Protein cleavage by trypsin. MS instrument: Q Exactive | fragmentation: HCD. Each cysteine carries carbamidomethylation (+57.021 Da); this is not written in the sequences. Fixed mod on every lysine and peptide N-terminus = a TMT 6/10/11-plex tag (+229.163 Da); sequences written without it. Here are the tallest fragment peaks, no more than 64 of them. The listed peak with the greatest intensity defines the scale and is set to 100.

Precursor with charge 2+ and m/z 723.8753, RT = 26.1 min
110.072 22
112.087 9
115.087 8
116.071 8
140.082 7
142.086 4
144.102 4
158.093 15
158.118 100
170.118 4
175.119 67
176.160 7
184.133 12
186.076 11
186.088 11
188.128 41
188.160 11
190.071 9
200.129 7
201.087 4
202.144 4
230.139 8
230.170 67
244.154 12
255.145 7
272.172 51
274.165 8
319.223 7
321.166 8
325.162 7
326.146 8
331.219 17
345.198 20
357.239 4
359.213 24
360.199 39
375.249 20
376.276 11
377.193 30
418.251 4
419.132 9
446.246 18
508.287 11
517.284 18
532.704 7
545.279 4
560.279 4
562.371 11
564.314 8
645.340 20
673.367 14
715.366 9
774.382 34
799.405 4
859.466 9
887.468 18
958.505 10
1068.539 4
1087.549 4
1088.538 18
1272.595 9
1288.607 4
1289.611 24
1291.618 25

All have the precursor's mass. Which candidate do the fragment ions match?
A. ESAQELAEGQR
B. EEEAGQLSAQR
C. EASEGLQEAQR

Answer A: ESAQELAEGQR.

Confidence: secure
Assignments: 175.119 -> y1+ +R, 360.199 -> y3+ +GQ, 560.279 -> y5+ +AE, 673.367 -> y6+ +L, 1088.538 -> y10+, 359.213 -> b1+ +E, 446.246 -> b2+ +S, 517.284 -> b3+ +A, 645.340 -> b4+ +Q, 774.382 -> b5+ +E, 887.468 -> b6+ +L, 958.505 -> b7+ +A, 1087.549 -> b8+ +E, 158.093 -> y1-NH3+, 331.219 -> a1+, 418.251 -> a2+, 715.366 -> prec-NH3++, 112.087 -> immonium R-NH3, 230.170 -> whole tag